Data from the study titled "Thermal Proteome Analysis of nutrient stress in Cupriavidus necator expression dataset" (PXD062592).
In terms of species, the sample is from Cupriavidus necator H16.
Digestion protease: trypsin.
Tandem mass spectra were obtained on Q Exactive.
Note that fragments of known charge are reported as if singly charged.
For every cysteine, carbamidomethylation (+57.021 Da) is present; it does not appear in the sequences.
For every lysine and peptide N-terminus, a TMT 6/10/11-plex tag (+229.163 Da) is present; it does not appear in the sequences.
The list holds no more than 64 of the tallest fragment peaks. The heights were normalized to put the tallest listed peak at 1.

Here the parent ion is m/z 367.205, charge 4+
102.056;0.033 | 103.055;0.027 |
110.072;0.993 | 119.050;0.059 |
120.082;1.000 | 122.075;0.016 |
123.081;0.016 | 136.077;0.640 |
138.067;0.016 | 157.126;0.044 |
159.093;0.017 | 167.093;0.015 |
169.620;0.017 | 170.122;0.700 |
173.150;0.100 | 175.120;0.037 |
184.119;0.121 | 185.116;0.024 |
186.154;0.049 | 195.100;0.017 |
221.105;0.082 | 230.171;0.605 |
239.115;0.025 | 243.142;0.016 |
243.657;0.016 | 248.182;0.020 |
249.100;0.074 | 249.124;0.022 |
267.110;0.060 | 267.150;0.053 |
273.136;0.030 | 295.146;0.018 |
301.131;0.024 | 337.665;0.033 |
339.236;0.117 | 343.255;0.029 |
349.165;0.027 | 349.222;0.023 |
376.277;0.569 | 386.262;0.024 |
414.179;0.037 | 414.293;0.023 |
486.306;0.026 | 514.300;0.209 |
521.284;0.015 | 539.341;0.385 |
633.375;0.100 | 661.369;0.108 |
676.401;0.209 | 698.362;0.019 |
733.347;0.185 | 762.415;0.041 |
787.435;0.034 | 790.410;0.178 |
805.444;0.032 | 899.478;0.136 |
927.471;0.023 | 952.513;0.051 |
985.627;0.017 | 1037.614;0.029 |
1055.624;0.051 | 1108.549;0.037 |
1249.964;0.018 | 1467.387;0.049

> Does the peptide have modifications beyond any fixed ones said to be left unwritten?
No modifications to list.

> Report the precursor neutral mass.
Neutral mass: 1464.791 Da; formula: (m/z − 1.00728) × 4.

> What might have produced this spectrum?
- HFFEHYK, 99%

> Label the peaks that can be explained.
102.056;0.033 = imm. E | 103.055;0.027 = ? |
110.072;0.993 = imm. H | 119.050;0.059 = ? |
120.082;1.000 = imm. F | 122.075;0.016 = ? |
123.081;0.016 = ? | 136.077;0.640 = imm. Y |
138.067;0.016 = ? | 157.126;0.044 = ? |
159.093;0.017 = ? | 167.093;0.015 = ? |
169.620;0.017 = ? | 170.122;0.700 = ? |
173.150;0.100 = ? | 175.120;0.037 = ? |
184.119;0.121 = b1++ | 185.116;0.024 = ? |
186.154;0.049 = ? | 195.100;0.017 = ? |
221.105;0.082 = ? | 230.171;0.605 = cleaved tag |
239.115;0.025 = int(EH-CO) | 243.142;0.016 = ? |
243.657;0.016 = ? | 248.182;0.020 = ? |
249.100;0.074 = int(EH-H2O) | 249.124;0.022 = ? |
267.110;0.060 = int(EH) | 267.150;0.053 = int(FF-CO) |
273.136;0.030 = int(HY-CO) | 295.146;0.018 = int(FF) |
301.131;0.024 = int(HY) | 337.665;0.033 = ? |
339.236;0.117 = a1 | 343.255;0.029 = ? |
349.165;0.027 = ? | 349.222;0.023 = ? |
376.277;0.569 = y1 | 386.262;0.024 = ? |
414.179;0.037 = int(FEH) | 414.293;0.023 = ? |
486.306;0.026 = a2 | 514.300;0.209 = b2 |
521.284;0.015 = ? | 539.341;0.385 = y2 |
633.375;0.100 = a3 | 661.369;0.108 = b3 |
676.401;0.209 = y3 | 698.362;0.019 = ? |
733.347;0.185 = ? | 762.415;0.041 = a4 |
787.435;0.034 = y4-H2O | 790.410;0.178 = b4 |
805.444;0.032 = y4 | 899.478;0.136 = a5 |
927.471;0.023 = b5 | 952.513;0.051 = y5 |
985.627;0.017 = ? | 1037.614;0.029 = ? |
1055.624;0.051 = ? | 1108.549;0.037 = ? |
1249.964;0.018 = ? | 1467.387;0.049 = ?

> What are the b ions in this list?
b1, b2, b3, b4 and b5.